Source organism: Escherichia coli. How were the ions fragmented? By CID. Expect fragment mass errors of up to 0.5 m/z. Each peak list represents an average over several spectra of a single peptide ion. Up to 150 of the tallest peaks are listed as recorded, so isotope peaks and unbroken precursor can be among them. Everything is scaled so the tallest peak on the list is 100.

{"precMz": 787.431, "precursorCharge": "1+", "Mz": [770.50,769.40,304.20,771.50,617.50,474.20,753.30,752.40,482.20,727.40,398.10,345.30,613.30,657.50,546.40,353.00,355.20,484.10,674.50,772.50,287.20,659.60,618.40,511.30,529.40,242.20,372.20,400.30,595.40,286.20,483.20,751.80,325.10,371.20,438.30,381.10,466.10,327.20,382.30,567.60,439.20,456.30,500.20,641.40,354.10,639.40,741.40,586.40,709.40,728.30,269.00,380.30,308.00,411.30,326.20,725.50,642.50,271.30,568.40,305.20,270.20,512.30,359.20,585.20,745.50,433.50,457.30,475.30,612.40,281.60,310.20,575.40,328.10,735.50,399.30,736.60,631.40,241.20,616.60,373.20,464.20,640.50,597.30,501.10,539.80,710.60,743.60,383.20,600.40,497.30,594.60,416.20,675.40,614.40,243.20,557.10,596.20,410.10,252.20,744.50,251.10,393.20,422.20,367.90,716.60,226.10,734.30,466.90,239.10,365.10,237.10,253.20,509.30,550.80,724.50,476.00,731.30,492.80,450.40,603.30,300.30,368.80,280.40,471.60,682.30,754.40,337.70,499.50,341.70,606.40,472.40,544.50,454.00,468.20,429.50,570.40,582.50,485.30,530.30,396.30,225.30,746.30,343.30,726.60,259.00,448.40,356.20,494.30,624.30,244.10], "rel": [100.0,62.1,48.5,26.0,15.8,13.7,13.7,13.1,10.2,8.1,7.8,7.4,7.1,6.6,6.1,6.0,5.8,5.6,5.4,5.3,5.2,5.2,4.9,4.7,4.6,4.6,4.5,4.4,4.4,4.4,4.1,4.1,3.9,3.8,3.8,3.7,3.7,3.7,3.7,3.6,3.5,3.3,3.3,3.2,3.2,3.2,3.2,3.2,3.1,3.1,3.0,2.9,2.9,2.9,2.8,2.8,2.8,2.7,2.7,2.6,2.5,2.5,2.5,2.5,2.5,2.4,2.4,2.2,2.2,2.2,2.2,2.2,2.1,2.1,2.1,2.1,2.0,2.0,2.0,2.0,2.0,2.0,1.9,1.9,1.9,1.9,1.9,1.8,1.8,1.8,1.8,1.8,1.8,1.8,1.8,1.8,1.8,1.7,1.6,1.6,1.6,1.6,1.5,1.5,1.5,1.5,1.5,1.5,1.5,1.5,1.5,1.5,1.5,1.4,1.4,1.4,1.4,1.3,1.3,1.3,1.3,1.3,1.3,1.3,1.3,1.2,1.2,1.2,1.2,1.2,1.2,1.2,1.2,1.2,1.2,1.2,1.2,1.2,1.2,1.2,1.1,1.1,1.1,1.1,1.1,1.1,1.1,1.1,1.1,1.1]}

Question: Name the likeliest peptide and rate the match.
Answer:
#1 LGALEER - confident

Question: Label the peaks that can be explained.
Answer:
m/z 304.20: y2
m/z 617.50: y5
m/z 769.40: parent-H2O
m/z 770.50: parent-NH3
m/z 618.40: y5 13C

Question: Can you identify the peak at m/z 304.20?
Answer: The peak at m/z 304.20 is y2: the last 2 residues (ER), charge 1+.

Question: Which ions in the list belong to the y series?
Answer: y2 and y5.

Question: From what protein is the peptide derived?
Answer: Serine--tRNA ligase (serS, P0A8L1), residues 30 to 36.

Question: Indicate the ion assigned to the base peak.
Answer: At m/z 770.50 the ion is parent-NH3, which denotes the whole peptide after loss of ammonia.